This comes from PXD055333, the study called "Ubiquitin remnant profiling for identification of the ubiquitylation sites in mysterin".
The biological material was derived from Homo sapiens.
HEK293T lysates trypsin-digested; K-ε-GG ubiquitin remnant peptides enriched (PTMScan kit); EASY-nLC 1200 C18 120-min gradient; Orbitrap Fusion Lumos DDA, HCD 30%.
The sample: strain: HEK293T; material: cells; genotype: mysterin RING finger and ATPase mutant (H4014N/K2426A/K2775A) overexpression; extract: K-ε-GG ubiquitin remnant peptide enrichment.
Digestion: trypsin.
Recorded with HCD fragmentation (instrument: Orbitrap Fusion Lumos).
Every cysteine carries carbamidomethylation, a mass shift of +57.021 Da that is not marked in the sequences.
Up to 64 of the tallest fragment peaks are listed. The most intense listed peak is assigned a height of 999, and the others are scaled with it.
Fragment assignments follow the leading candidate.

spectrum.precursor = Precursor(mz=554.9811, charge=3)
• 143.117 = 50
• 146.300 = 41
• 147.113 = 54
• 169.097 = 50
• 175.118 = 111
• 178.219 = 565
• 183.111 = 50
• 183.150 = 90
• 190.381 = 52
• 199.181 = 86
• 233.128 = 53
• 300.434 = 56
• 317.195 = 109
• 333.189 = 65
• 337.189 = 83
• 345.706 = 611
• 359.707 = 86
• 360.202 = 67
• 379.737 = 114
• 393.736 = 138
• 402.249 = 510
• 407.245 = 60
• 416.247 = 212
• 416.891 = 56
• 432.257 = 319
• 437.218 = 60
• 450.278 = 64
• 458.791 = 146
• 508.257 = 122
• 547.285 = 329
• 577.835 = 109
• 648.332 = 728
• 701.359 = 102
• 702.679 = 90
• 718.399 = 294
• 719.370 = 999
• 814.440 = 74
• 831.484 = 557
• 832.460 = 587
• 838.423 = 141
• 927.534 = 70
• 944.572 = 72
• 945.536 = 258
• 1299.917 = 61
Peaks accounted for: [(175.118, "y1"), (333.189, "y3"), (432.257, "y4"), (547.285, "y5"), (648.332, "y6"), (719.370, "y7"), (832.460, "y8"), (945.536, "y9"), (508.257, "b4"), (718.399, "b6"), (359.707, "b6^2+"), (831.484, "b7"), (416.247, "b7^2+"), (944.572, "b8"), (701.359, "y7-H2O"), (814.440, "y8-H2O"), (407.245, "b7-H2O^2+"), (927.534, "b8-NH3"), (169.097, "int AP")]
Peptide: HGK(+114.04)APILIATDVASR
Match confidence: 0.99
Other candidates: none close
PTMs: a diglycine remnant of ubiquitin on K3 | Molecular formula: C72H123N23O22 | Matched intensity: 60% | Backbone bonds with an ion: 9 of 14 | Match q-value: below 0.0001 | Source protein: Probable ATP-dependent RNA helicase DDX5 (DDX5, P17844) | Protein positions: 389-403